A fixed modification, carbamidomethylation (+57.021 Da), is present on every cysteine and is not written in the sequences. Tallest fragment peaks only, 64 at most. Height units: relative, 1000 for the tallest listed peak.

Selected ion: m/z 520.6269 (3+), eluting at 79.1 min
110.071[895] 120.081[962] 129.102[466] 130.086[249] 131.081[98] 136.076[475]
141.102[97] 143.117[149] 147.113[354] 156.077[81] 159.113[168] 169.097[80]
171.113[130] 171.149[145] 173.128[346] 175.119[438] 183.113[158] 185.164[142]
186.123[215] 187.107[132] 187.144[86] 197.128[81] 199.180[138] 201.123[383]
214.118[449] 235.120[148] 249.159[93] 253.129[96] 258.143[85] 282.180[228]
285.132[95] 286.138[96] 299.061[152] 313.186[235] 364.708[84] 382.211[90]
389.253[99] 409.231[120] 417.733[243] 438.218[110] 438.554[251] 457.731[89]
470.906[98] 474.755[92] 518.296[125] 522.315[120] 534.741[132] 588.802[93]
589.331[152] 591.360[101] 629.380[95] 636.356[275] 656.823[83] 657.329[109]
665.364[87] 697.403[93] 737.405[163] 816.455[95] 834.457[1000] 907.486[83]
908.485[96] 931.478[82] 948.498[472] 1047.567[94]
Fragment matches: 834.457: y7, 110.071: immonium H, 948.498: y8, 201.123: b2, 173.128: a2, 636.356: y5, 417.733: y7 2+, 313.186: int. VVN, 282.180: b3-H2O, 737.405: y6, 183.113: b2-H2O, 235.120: y2-H2O, 522.315: y4, 409.231: y3, 253.129: y2, 1047.567: y9, 474.755: y8 2+, 907.486: b9-NH3, 931.478: y8-NH3, 156.077: y1
Peptide: ISVVNVNPTNIRPH
ID confidence: very strong, 99%
Modified residues: none
Monoisotopic mass: 1558.8580 Da
Backbone bonds with an ion: 10 of 13
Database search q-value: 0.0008
Cleavage: one end was not made by the enzyme
Residues the ladder does not order: I1-S2, V3-N5

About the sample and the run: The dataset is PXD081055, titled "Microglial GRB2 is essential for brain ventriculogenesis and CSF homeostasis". The material is from Mus musculus. Sample conditions: material: whole brain; genotype: wild type (Grb2 fl/fl control). Proteins were subjected to digestion with trypsin. Measured on Q Exactive Plus (HCD).